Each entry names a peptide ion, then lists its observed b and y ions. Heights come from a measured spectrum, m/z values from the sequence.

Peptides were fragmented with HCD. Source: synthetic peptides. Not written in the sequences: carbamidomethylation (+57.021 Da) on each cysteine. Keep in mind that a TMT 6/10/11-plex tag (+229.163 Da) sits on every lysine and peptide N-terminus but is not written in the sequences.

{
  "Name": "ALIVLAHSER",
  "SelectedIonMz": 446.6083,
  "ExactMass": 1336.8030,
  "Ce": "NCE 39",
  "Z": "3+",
  "mz_array": [175.119,264.630,300.148,301.207,304.162,356.690,391.194,414.291,527.375,528.253,599.290,626.444,712.374,739.528,810.565,811.442],
  "intensity_array": [25,26,7,30,5,2,36,99,100,30,35,41,17,7,2,4],
  "assignment": ["y1","y4 2+","y5 2+","b1","y2","y6 2+","y3","b2","b3","y4","y5","b4","y6","b5","b6","y7"]
}

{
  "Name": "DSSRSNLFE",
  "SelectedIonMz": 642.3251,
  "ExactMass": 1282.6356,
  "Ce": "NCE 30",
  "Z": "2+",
  "mz_array": [148.060,295.129,338.185,345.197,381.701,408.213,432.229,438.722,495.264,519.261,568.799,675.362,852.421,876.437,939.453,989.521,1136.590],
  "intensity_array": [11,42,23,36,12,2,5,27,40,5,100,3,3,2,19,3,1],
  "assignment": ["y1","y2","b4 2+","b1","b5 2+","y3","b2","b6 2+","b7 2+","b3","b8 2+","b4","y7","b6","y8","b7","b8"]
}

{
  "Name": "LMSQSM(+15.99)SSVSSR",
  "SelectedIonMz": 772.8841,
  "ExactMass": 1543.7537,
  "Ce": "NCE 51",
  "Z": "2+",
  "mz_array": [175.119,262.151,343.254,349.183,448.251,474.295,535.283,561.327,622.315,689.385,776.417],
  "intensity_array": [81,22,100,12,18,61,37,43,13,29,19],
  "assignment": ["y1","y2","b1","y3","y4","b2","y5","b3","y6","b4","b5"]
}

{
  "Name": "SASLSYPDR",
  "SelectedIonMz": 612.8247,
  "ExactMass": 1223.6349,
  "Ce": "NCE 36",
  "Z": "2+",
  "mz_array": [175.119,290.146,317.202,387.199,388.239,475.271,550.262,588.355,637.294,675.387,750.378,837.410,838.451,908.447,1050.531],
  "intensity_array": [100,1,16,15,12,23,6,27,9,62,6,14,31,14,34],
  "assignment": ["y1","y2","b1","y3","b2","b3","y4","b4","y5","b5","y6","y7","b6","y8","b8"]
}

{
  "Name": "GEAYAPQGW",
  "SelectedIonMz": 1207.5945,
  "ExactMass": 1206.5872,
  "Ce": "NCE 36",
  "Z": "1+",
  "mz_array": [205.097,262.119,287.192,390.177,416.234,487.271,558.267,650.335,721.372,818.425,946.483,1003.505],
  "intensity_array": [3,2,8,2,55,85,1,100,35,1,3,1],
  "assignment": ["y1","y2","b1","y3","b2","b3","y5","b4","b5","b6","b7","b8"]
}